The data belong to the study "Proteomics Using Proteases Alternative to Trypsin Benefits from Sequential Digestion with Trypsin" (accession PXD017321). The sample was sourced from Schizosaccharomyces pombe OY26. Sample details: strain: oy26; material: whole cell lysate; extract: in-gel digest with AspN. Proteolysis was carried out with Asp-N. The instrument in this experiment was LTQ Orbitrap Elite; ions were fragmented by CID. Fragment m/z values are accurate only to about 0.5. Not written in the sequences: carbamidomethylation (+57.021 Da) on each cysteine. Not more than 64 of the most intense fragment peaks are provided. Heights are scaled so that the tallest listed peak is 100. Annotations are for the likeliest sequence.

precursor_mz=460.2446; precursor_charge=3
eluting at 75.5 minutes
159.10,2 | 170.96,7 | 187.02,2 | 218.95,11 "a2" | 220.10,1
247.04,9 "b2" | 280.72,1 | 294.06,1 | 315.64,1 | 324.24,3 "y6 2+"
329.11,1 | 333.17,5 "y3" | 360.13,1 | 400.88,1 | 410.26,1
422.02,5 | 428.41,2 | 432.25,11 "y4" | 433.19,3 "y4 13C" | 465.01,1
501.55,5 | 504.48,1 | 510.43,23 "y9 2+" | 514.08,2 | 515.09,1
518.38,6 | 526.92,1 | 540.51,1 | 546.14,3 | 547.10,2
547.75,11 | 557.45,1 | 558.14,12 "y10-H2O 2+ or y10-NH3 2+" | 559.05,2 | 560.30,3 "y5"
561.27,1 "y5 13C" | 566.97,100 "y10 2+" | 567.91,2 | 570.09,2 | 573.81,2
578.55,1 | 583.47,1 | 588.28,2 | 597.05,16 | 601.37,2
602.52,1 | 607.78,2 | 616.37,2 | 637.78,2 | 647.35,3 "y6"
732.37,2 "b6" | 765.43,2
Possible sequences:
1) DMIKIMSQVRAS (secure, 99%)
Modifications: none | Molecular formula: C57H103N17O18S2 | Theoretical neutral mass: 1377.7108 Da | Bonds covered: 6 of 11 | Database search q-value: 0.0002 | Protein: Homoserine dehydrogenase (hom6, O94671) | Position in protein: 360-371 | Species: Schizosaccharomyces pombe | Stretches of unproven order: D1-M2, K4-M6, R10-S12